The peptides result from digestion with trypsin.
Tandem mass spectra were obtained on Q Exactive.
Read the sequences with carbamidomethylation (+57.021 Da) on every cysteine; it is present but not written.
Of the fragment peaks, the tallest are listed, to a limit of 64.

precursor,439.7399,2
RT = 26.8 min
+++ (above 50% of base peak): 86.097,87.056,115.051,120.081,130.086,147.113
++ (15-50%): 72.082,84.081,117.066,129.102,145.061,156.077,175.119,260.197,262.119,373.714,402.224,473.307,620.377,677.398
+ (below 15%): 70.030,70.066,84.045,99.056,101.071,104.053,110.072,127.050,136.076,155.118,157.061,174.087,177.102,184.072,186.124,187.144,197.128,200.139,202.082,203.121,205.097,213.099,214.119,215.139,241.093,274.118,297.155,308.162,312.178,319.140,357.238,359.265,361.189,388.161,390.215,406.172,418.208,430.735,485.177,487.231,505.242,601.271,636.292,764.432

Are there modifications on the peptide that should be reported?
No reportable modification.

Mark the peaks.
y1 +K = 147.113 | y2 +L = 260.197 | y3 +V = 359.265 | y4 +N = 473.307 | y5 +F = 620.377 | y6 +G = 677.398 | y7 +S = 764.432 | b2 +GG = 115.051 | b3 +S = 202.082 | b5 +GF = 406.172 | y1-18 = 129.102 | y1-17 = 130.086 | y7-18^2+ = 373.714 | y8-18^2+ = 402.224 | b3-18 = 184.072 | b4-18 = 241.093 | b5-18 = 388.161 | b7-18 = 601.271 | a2 = 87.056 | a3 = 174.087 | parent-18^2+ = 430.735 | int GS-28 = 117.066 | int GS-18 = 127.050 | int GS = 145.061 | int GF-28 = 177.102 | int NV-28 = 186.124 | int GF = 205.097 | int NV = 214.119 | int FN = 262.119 | int GFN = 319.140 | int FNV = 361.189 | int GFNV = 418.208 | immonium V = 72.082 | immonium K-17 = 84.081 | immonium L/I = 86.097 | immonium F = 120.081

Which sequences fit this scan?
GGSGFNVLK (99%)